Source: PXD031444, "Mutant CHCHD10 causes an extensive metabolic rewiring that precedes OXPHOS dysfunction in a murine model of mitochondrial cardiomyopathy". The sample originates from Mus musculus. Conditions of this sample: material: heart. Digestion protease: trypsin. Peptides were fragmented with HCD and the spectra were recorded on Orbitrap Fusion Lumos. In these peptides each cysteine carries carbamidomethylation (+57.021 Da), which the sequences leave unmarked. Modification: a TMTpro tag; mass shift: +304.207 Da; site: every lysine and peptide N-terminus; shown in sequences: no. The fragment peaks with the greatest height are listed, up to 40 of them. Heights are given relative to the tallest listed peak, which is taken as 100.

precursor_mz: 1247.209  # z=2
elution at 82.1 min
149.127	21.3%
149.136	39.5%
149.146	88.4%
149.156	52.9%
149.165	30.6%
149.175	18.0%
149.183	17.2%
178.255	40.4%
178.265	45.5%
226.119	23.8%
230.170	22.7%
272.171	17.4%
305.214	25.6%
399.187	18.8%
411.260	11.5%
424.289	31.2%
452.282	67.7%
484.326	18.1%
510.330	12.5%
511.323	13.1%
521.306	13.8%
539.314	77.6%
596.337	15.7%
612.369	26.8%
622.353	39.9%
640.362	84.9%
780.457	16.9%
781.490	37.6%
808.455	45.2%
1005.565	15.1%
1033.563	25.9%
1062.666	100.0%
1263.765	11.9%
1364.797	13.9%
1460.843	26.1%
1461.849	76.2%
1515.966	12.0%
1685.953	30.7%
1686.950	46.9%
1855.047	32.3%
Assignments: 272.171 is y2 | 484.326 is y4 | 781.490 is y7 | 1062.666 is y10 | 1460.843 is y14 | 1685.953 is y16 | 452.282 is b1 | 539.314 is b2 | 640.362 is b3 | 808.455 is b5 | 1033.563 is b7 | 521.306 is b2-H2O | 622.353 is b3-H2O | 424.289 is a1 | 511.323 is a2 | 612.369 is a3 | 780.457 is a5 | 1005.565 is a7 | 226.119 is internal-PQ | 399.187 is internal-PTAE | 411.260 is internal-PTVL | 510.330 is internal-PTVLV | 305.214 is cleaved tag | 1686.950 is y16+i
Best hit: FSTPAPQPTAEPLAPTVLVPR [very likely]
Molecular formula: C109[13C]7H186N26[15N]2O32
Theoretical neutral mass: 2492.3964 Da
Explained intensity: 61%
Backbone bonds with an ion: 9 of 20
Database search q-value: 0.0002
Taxon: Mus musculus
Observed mass: 2492.403 Da
Order not shown by the fragments: P4-A5, P6-Q7, P8-E11, P12-A14, P15-V17, L18-V19, P20-R21